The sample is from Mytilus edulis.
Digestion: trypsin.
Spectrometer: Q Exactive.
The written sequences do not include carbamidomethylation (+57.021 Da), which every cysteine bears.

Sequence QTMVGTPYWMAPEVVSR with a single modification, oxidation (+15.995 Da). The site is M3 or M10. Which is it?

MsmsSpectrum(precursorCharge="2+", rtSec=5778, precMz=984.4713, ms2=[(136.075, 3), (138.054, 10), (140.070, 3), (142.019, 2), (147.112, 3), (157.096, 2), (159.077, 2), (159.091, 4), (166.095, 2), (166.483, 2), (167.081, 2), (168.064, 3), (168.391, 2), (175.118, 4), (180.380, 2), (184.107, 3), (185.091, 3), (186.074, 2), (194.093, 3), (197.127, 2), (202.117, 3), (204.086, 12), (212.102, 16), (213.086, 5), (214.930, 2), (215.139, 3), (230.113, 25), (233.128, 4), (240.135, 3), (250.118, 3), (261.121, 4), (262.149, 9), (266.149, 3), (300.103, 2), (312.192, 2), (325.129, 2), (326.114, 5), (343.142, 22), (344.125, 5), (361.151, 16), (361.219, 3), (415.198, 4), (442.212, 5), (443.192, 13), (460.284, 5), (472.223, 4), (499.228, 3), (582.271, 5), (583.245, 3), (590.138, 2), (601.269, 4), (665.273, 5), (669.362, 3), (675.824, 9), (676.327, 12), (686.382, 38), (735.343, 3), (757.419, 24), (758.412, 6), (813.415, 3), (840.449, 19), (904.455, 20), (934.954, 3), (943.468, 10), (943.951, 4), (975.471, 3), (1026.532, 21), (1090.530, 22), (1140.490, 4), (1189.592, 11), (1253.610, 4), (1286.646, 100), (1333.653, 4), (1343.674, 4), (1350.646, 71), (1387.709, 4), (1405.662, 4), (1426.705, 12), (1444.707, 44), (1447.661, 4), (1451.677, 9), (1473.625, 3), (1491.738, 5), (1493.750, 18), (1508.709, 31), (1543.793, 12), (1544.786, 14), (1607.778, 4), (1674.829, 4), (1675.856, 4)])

The modification resides on M10; written in full, QTMVGTPYWM(+15.99)APEVVSR. Modification at M10 explains y9 at 1090.530, y11 at 1350.646 and y13 at 1508.709; modification at M3 does not.

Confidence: 0.99
Identified fragments: 136.08 = immonium Y, 157.10 = int(VG), 159.08 = int(GT), 159.09 = immonium W, 175.12 = y1, 202.12 = a2, 212.10 = b2-H2O, 213.09 = b2-NH3, 230.11 = b2, 233.13 = int(PY-CO), 261.12 = int(PY), 262.15 = y2, 343.14 = b3-H2O, 344.13 = b3-NH3, 361.15 = b3, 361.22 = y3, 442.21 = b4-H2O, 443.19 = b4-NH3, 460.28 = y4, 499.23 = b5-H2O, 601.27 = b6-NH3, 665.27 = int(PYWM(+15.99)A), 669.36 = y6-NH3, 675.82 = y11++, 676.33 = y11++ iso1, 686.38 = y6, 757.42 = y7, 840.45 = y8-CH4SO, 904.46 = y8, 975.47 = p-H2O++, 1026.53 = y9-CH4SO, 1090.53 = y9, 1189.59 = y10-CH4SO, 1253.61 = y10, 1286.65 = y11-CH4SO, 1350.65 = y11, 1444.71 = y13-CH4SO, 1451.68 = y12, 1508.71 = y13, 1607.78 = y14, 1674.83 = y15-CH4SO